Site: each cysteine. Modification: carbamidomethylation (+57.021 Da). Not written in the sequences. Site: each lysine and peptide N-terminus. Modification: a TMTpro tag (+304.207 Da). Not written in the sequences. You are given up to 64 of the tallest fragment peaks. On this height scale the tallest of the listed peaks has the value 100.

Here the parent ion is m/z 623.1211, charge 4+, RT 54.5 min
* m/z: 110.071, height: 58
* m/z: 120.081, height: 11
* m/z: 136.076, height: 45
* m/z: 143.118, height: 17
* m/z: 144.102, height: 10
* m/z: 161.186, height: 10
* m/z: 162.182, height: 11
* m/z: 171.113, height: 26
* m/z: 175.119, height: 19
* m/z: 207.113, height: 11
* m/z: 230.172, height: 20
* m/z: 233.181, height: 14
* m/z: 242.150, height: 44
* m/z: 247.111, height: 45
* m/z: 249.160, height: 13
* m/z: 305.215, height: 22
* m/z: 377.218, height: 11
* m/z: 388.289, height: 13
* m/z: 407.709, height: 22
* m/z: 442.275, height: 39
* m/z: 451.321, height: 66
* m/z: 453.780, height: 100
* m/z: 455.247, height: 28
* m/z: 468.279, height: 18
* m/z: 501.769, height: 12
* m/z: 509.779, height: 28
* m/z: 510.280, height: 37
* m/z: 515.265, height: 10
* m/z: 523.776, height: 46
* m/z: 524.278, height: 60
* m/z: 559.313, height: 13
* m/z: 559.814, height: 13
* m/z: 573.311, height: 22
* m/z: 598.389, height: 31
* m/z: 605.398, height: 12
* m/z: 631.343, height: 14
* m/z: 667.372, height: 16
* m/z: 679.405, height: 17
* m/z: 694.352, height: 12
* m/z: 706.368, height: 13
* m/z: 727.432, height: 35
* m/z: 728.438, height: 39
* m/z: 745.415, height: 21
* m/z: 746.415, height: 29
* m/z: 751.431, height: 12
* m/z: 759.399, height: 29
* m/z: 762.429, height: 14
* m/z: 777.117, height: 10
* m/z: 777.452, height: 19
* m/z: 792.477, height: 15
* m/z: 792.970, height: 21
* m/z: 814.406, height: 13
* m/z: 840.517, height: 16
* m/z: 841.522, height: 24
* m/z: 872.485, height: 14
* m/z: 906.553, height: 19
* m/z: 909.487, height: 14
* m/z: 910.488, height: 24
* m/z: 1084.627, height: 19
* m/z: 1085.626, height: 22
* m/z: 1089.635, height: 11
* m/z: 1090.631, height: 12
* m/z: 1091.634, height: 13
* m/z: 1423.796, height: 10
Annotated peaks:
175.119  y1+
906.553  y5+
453.780  y5++
792.477  b9++
136.076  imm(Y)
305.215  tag ion
Proposed peptides:
#1 AAEKLYLADPMKAR, probability 0.35
#2 PSEERKTINDIFK, probability 0.10
The fragments do not clearly separate these candidates.
Precursor neutral mass: 2488.455 Da

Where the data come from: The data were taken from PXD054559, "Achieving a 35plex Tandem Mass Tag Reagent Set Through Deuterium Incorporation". The sample analysed here came from Homo sapiens. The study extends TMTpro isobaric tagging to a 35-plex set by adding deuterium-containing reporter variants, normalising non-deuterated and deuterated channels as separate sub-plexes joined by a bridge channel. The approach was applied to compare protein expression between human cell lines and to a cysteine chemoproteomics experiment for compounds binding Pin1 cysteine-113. Sample conditions: material: cells. Enzyme used for proteolysis: trypsin. Ions fragmented via HCD.